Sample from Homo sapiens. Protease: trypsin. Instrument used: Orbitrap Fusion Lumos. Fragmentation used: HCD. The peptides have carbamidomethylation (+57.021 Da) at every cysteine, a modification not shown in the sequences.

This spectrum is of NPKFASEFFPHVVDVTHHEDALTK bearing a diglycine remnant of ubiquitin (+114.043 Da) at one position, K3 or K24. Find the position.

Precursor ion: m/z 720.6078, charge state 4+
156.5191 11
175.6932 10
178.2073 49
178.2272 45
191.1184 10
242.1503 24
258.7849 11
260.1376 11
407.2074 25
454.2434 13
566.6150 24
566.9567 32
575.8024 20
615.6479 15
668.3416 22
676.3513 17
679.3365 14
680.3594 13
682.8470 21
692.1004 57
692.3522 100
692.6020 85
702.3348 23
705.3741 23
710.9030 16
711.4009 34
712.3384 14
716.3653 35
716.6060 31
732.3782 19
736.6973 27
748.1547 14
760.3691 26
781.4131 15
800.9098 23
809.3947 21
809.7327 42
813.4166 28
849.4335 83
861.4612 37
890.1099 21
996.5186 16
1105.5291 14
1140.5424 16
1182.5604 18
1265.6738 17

NPK[GG]FASEFFPHVVDVTHHEDALTK, with K3 as the site. Putting the modification on K3 matches y19^3 at 736.6973, y20^3 at 760.3691 and y7 at 813.4166; putting it on K24 does not.

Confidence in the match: 99%
Fragment annotation:
m/z 676.3513: y6
m/z 813.4166: y7
m/z 407.2074: y7^2
m/z 575.8024: y10^2
m/z 682.8470: y12^2
m/z 732.3782: y13^2
m/z 800.9098: y14^2
m/z 849.4335: y15^2
m/z 566.6150: y15^3
m/z 615.6479: y16^3
m/z 996.5186: y17^2
m/z 736.6973: y19^3
m/z 760.3691: y20^3
m/z 809.3947: y21^3
m/z 890.1099: y22^3
m/z 692.1004: y23^4
m/z 454.2434: b3
m/z 1182.5604: b9
m/z 716.3653: precursor-NH3^4
m/z 692.3522: y23^4+i
m/z 692.6020: y23^4+2i
m/z 809.7327: y21^3+i